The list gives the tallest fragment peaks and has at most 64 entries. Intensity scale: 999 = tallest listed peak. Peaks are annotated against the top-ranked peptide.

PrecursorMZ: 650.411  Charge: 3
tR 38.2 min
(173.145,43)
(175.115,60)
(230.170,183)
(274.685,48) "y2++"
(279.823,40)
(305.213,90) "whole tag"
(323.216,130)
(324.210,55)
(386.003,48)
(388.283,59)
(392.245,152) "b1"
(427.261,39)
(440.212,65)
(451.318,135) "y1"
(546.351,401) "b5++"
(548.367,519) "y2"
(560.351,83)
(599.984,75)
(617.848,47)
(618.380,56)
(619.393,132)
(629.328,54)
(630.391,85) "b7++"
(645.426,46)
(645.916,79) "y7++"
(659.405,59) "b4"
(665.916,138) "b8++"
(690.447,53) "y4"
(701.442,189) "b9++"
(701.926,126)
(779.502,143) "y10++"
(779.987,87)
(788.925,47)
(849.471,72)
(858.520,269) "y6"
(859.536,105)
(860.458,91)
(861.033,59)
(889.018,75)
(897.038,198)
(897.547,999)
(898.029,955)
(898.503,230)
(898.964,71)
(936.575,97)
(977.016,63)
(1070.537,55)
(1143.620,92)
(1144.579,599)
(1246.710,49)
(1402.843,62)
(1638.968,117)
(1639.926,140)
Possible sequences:
- [+304.2071]-SPAVK[+304.2071]PAAAPK[+304.2071], probability 99%
Calculated mass: 1948.2291 Da; Intensity explained: 30%; Backbone bonds with an ion: 7 of 10

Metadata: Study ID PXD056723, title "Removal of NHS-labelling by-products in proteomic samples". The study covers Homo sapiens and Bos taurus. Recorded for this sample: strain: Expi293; material: cell line tryptic peptides; treatment: Tris quench. Cleaved with trypsin. Setup: Orbitrap Ascend, HCD.